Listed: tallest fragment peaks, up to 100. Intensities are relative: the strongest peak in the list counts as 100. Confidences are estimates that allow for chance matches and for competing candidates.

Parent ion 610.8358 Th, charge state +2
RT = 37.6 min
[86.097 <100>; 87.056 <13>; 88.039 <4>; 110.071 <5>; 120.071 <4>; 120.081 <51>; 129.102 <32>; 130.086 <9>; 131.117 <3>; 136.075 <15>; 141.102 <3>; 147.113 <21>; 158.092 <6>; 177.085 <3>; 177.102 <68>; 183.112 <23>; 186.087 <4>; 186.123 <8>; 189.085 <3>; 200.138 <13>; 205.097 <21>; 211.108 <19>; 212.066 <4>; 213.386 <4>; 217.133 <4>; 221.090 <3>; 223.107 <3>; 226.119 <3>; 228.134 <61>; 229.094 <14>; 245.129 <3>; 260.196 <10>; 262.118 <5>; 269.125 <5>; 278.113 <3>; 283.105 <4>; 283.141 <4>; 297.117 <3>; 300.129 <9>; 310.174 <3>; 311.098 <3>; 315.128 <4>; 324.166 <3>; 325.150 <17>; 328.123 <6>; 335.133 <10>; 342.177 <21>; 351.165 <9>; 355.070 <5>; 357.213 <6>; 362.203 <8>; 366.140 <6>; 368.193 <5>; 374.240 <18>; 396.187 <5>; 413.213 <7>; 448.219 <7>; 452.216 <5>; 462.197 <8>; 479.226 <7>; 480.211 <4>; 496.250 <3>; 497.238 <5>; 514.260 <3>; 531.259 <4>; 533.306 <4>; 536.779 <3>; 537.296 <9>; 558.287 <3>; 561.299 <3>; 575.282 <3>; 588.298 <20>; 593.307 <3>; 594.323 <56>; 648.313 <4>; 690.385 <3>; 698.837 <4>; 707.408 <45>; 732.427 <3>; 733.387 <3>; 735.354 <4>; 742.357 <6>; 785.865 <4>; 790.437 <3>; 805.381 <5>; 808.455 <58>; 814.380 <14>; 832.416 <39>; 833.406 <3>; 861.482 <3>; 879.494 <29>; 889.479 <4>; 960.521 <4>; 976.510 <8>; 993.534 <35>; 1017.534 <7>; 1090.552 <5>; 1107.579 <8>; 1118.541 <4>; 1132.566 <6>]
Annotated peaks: y1 +K at 147.113, y2 +L at 260.196, y3 +N at 374.240, y5 +GY at 594.323, y6 +L at 707.408, y7 +T at 808.455, y8 +A at 879.494, y9 +N at 993.534, y10 +N at 1107.579, b2 +LN at 228.134, b3 +N at 342.177, b4 +A at 413.213, b5 +T at 514.260, y1-H2O at 129.102, y1-NH3 at 130.086, y3-NH3 at 357.213, y6-NH3 at 690.385, y7-H2O at 790.437, y8-H2O at 861.482, y9-NH3 at 976.510, y10-NH3 at 1090.552, b2-NH3 at 211.108, b3-H2O at 324.166, b3-NH3 at 325.150, b4-NH3 at 396.187, b5-H2O at 496.250, b5-NH3 at 497.238, a2 at 200.138, NA-CO internal at 158.092, NA internal at 186.087, GY internal at 221.090, NN internal at 229.094, YN internal at 278.113, NNA internal at 300.129, GYN internal at 335.133, LGYN internal at 448.219, imm L/I at 86.097, imm N at 87.056, imm Y at 136.075
Proposed peptide: LNNATLGYNLK
Confidence: near certain
Calculated monoisotopic mass: 1219.6561 Da | Precursor error: +0.8 ppm | Share of listed intensity explained: 59% | Bond coverage: 9 of 10 | Order not fixed by the main ion series: G7-Y8

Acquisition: The sample was obtained from Maribacter sp. MAR_2009_72. Sample details: strain: MAR_2009_72 (DSM 29384); material: cells; medium: HaHa_100V with 0.3 g/L casamino acids; treatment: galactose; dose: 2 g/L; time: harvest at OD600 0.25. Proteins were proteolysed with trypsin. Fragmentation by HCD; spectra measured on Q Exactive HF.